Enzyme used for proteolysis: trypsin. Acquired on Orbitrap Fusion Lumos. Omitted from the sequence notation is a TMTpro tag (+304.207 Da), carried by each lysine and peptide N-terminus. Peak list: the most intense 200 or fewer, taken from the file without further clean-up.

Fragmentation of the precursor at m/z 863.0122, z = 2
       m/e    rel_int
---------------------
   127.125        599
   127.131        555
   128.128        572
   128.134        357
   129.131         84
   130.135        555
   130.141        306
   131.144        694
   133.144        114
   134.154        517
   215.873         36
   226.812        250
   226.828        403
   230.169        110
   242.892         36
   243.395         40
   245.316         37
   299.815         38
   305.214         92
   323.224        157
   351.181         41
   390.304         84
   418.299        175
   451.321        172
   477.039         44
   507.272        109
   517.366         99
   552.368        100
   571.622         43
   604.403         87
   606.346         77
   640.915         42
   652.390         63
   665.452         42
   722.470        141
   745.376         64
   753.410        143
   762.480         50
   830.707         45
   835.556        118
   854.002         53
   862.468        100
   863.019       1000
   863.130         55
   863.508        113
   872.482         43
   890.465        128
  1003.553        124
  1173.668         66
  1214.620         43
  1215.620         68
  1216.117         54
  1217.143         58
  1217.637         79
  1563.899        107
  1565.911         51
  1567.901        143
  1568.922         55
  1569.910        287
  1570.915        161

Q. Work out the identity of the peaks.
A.
y_1	451.321
y_2	552.368
y_3	665.452
y_4	722.470
y_5	835.556
b_2	507.272
b_3	606.346
b_4	753.410
b_5	890.465
b_6	1003.553
b_8	1173.668
a_5	862.468
precursor-H2O 2+	854.002
precursor 2+	863.019
tag ion	305.214
reporter ion	127.125
reporter ion	127.131
reporter ion	128.128
reporter ion	128.134
reporter ion	129.131
reporter ion	130.135
reporter ion	130.141
reporter ion	131.144
reporter ion	133.144
reporter ion	134.154

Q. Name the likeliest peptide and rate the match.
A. {"SDVFHLGLTK": "99%"}